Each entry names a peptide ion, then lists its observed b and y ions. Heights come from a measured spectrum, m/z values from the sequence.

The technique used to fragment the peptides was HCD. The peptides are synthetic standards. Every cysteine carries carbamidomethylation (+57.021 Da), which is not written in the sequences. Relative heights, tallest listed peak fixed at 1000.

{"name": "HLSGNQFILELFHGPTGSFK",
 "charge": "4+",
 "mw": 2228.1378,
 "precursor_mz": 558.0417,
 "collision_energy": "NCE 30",
 "mz": [147.113, 251.150, 255.127, 294.181, 319.156, 338.182, 381.213, 392.690, 395.204, 415.711, 438.235, 489.246, 509.247, 545.788, 610.309, 612.321, 636.335, 637.305, 666.851, 693.357, 723.393, 784.374, 796.927, 797.412, 830.416, 897.458, 977.484, 1090.568, 1219.611],
 "intensity": [180, 200, 200, 40, 150, 50, 40, 110, 150, 140, 30, 120, 280, 310, 320, 30, 110, 930, 1000, 440, 650, 340, 150, 230, 340, 40, 160, 400, 40],
 "annotation": ["y1", "b2", "b5²⁺", "y2", "b6²⁺", "b3", "y3", "b7²⁺", "b4", "y8²⁺", "y4", "y9²⁺", "b5", "y10²⁺", "y11²⁺", "y16³⁺", "y6", "b6", "y12²⁺", "y7", "y13²⁺", "b7", "y14²⁺", "b14²⁺", "y8", "b8", "y9", "y10", "y11"]}

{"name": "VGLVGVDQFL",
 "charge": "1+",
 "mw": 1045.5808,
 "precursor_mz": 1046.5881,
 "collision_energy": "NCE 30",
 "mz": [132.102, 157.097, 270.181, 279.170, 369.250, 426.271, 525.340, 640.366, 678.346, 768.425, 777.414, 915.493],
 "intensity": [200, 140, 770, 180, 270, 1000, 150, 320, 140, 260, 130, 160],
 "annotation": ["y1", "b2", "b3", "y2", "b4", "b5", "b6", "b7", "y6", "b8", "y7", "b9"]}

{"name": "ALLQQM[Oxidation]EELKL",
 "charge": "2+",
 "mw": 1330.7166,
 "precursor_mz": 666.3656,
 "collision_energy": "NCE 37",
 "mz": [132.102, 185.128, 260.197, 298.213, 373.281, 426.271, 502.324, 517.763, 554.330, 631.366, 778.401, 830.408, 906.460, 959.450, 1034.519, 1147.603],
 "intensity": [40, 1000, 650, 160, 180, 40, 100, 20, 30, 110, 140, 10, 150, 10, 120, 90],
 "annotation": ["y1", "b2", "y2", "b3", "y3", "b4", "y4", "y8²⁺", "b5", "y5", "y6", "b7", "y7", "b8", "y8", "y9"]}